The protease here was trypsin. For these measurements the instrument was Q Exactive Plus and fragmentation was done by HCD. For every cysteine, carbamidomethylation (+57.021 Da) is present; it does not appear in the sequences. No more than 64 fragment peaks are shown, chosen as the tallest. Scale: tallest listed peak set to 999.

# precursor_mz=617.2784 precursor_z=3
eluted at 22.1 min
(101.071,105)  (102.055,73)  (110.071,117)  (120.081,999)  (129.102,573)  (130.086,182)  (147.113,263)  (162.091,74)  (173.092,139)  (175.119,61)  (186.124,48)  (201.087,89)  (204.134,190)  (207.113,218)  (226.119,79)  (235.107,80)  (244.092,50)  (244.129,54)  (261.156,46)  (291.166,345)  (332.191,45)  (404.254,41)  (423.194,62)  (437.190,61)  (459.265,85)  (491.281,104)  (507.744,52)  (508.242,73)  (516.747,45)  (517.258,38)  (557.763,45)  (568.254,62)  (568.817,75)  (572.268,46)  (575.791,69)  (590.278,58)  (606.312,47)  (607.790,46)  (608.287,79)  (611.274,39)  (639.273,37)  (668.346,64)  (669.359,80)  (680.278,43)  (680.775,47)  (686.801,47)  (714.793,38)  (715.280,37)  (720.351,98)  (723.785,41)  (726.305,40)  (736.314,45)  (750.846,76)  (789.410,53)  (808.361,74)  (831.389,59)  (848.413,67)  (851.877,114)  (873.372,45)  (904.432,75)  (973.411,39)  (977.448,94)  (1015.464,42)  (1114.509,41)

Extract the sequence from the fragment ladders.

Neutral precursor mass: 1848.813 Da, from m/z 617.2784 at charge 3+.

Beginning at water plus a proton (19.018), read the y ions from the C-terminus:
y1 147.113: +128.095 = K
y2 204.134: +57.021 = G
y3 291.166: +87.032 = S
y4 404.254: +113.088 = L/I
y5 491.281: +87.027 = S
y6 606.312: +115.031 = D
y7 720.351: +114.039 = N
y8 848.413: +128.062 = Q
y9 977.448: +129.035 = E
y10 1114.509: +137.061 = H
From the final y ion to the full peptide (MH+): 735.31 = an unassigned stretch

The b series is read from the N-terminus and starts from a proton (1.007):
b2 235.107: +234.100 = a gap that may be A + Y, or F + S, or H + P (this step gives no order)
b 736.314: +501.207 = an unassigned stretch
b 873.372: +137.058 = H

The steps fix <gap 234.100><gap 501.207>HEQNDSLSGK, where a mass stands for residues that they leave open. L stands for leucine or isoleucine, which have the same mass.

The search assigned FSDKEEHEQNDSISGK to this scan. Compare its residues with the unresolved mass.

234.100: FS, 234.100 by calculation
501.207: DKEE, 501.207 by calculation
Calculated mass 1848.813 Da; observed 1848.813 Da.

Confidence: confident, 99%
Ions assigned: Imm-F = 120.081, y1-H2O = 129.102, y3 = 291.166, y1 = 147.113, a2 = 207.113, y2 = 204.134, y1-NH3 = 130.086, Imm-H = 110.071, y15++ = 851.877, Imm-Q = 101.071, y5 = 491.281, y7 = 720.351, y9 = 977.448, b2 = 235.107, y13++ = 750.846, y14++ = 808.361, Imm-E = 102.055, y8 = 848.413, y15+++ = 568.254, b7++ = 437.190, y8-NH3 = 831.389, int(DK) = 244.129, y2-H2O = 186.124, y6 = 606.312, b11++ M+1 = 680.775, y12++ = 686.801, b7 = 873.372, b6 = 736.314, y10++ = 557.763, b11++ = 680.278, b12++ = 723.785, y10 = 1114.509, y4 = 404.254, p-H2O+++ = 611.274, b12-NH3++ = 715.280